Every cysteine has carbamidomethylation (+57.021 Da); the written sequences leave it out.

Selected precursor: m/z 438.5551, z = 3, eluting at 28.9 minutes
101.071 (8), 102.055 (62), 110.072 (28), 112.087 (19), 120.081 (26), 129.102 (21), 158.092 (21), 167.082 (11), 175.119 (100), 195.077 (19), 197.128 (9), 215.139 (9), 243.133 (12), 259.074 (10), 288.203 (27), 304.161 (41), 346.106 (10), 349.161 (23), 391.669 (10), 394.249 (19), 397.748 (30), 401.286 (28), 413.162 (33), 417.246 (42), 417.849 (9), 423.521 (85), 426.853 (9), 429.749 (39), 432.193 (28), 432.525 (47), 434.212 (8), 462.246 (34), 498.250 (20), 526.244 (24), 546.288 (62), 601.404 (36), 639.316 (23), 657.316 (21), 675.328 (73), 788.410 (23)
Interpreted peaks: 175.119 [y1]; 675.328 [y5]; 546.288 [y4]; 102.055 [E immonium]; 417.246 [y3]; 304.161 [y2]; 462.246 [b4-CH4SO]; 413.162 [b3]; 110.072 [H immonium]; 526.244 [b4]; 788.410 [y6]; 349.161 [b3-CH4SO]; 657.316 [y5-H2O]; 158.092 [y1-NH3]; 498.250 [a4]; 112.087 [R-NH3 immonium]; 243.133 [internal LE]; 259.074 [b2-NH3]; 215.139 [internal LE-CO]; 101.071 [Q immonium]
Candidates:
1) M(+15.99)QHILEELER - 0.99
PTMs: oxidation on M1 | Molecular formula: C55H92N16O19S | Calculated monoisotopic mass: 1312.6445 Da | Precursor error: -0.8 ppm | Explained intensity: 57% | Cleavages seen: 7 of 9 | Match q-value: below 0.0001 | Protein match: Propionyl-CoA carboxylase beta chain (CCNA_02054, A0A0H3CB02) | Protein's organism: Caulobacter vibrioides | Precursor neutral mass: 1312.643 Da

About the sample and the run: Organism: Caulobacter vibrioides. Experimental condition: strain: NA1000 derivative; material: cells; extract: anti-FLAG co-immunoprecipitation after formaldehyde crosslinking. Proteolysis was carried out with trypsin. The instrument was Q Exactive Plus, and the fragmentation method was HCD.